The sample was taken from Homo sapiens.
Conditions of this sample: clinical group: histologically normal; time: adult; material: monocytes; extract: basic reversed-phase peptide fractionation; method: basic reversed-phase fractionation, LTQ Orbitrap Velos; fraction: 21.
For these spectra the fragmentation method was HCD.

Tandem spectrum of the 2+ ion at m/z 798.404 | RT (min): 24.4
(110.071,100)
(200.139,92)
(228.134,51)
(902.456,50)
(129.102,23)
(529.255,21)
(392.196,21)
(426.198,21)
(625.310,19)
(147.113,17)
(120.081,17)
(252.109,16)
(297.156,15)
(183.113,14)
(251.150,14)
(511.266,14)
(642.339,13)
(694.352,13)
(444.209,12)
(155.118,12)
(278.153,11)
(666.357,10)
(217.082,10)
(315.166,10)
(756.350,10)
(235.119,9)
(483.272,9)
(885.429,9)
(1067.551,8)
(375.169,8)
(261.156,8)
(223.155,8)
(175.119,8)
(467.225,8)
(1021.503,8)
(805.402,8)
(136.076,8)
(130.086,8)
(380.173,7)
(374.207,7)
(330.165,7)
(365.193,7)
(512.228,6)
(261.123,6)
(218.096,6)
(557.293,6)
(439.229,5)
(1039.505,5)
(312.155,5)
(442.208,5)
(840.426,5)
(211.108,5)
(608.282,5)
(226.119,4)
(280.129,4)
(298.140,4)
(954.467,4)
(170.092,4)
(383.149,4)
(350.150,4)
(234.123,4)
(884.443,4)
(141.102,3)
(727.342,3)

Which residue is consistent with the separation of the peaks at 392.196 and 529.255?
Gap 137.059: histidine (H), residue mass 137.059.

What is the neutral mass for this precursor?
Mass (neutral) 1594.793 Da, computed as (m/z − 1.00728) × 2.

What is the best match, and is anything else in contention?
* NLSELHPYLHNMK, 99%

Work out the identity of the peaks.
immonium H = 110.071, y1-H2O+ = 129.102, y1-NH3+ = 130.086, immonium Y = 136.076, y1+ = 147.113, a2+ = 200.139, b2-NH3+ = 211.108, SE internal = 217.082, LH-CO internal = 223.155, b2+ = 228.134, HP internal = 235.119, LH internal = 251.150, HN internal = 252.109, y2-NH3+ = 261.123, y2+ = 278.153, b3-H2O+ = 297.156, b3-NH3+ = 298.140, LSE-H2O internal = 312.155, b3+ = 315.166, LSE internal = 330.165, LHN internal = 365.193, PYL internal = 374.207, y3-NH3+ = 375.169, HNM internal = 383.149, y3+ = 392.196, b4-H2O+ = 426.198, b4+ = 444.209, SELH internal = 467.225, LHPY internal = 511.266, y4-NH3+ = 512.228, y4+ = 529.255, b5+ = 557.293, y5-NH3+ = 625.310, y5+ = 642.339, a6+ = 666.357, b6+ = 694.352, PYLHNM internal = 756.350, y6+ = 805.402, y7-NH3+ = 885.429, y7+ = 902.456, b8+ = 954.467, y8+ = 1039.505, b9+ = 1067.551